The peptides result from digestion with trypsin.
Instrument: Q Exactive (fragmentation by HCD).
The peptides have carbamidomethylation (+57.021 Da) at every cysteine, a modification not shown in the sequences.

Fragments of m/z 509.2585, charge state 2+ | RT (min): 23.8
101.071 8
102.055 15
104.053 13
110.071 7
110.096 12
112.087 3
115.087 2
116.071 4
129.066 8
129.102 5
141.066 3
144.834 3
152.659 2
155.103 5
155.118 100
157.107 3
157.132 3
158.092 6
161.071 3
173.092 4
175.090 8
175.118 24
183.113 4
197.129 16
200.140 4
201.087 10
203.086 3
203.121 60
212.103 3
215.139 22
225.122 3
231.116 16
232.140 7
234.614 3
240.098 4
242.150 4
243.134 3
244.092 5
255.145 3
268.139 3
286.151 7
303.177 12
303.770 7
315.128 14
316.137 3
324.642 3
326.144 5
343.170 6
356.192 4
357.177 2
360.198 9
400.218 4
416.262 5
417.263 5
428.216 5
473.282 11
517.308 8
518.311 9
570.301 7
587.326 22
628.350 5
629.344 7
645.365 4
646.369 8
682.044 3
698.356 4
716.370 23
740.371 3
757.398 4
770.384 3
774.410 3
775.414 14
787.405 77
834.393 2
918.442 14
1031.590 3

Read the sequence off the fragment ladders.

Precursor at m/z 509.2585 and 2+, hence neutral mass 1016.502 Da.

y-ion series, C-terminus onward, starting at 19.018 (water plus a proton):
y1 175.118: +156.100 = R
y2 232.140: +57.022 = G
y3 360.198: +128.058 = Q
y4 473.282: +113.084 = L/I
y5 587.326: +114.044 = N
y6 716.370: +129.044 = E
y7 787.405: +71.035 = A
y8 918.442: +131.037 = M
Difference between MH+ and the last y ion: 99.07 = V

VMAENLQGR is the matched peptide, and its calculated mass is 1016.507 Da. These steps cannot tell L from I.

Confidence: almost certain, 99%
Peak assignments: 787.405 y7; 203.121 a2; 175.118 y1; 716.370 y6; 587.326 y5; 231.116 b2; 102.055 imm. E; 315.128 AEN internal; 918.442 y8; 104.053 imm. M; 473.282 y4; 201.087 AE internal; 360.198 y3; 101.071 imm. Q; 175.090 MA-CO internal; 232.140 y2; 570.301 y5-NH3; 158.092 y1-NH3; 343.170 y3-NH3; 244.092 EN internal; 428.216 AENL internal; 698.356 y6-H2O; 173.092 AE-CO internal; 242.150 LQ internal; 356.192 NLQ internal; 112.087 imm. R-NH3; 770.384 y7-NH3; 203.086 MA internal; 157.107 y1-H2O; 357.177 ENL internal
Further peaks fit a co-eluting peptide: ELEQTIQR, charge 2, m/z 508.77; its peaks: 243.134 b2; 303.177 y2; 416.262 y3; 517.308 y4; 645.365 y5; 774.410 y6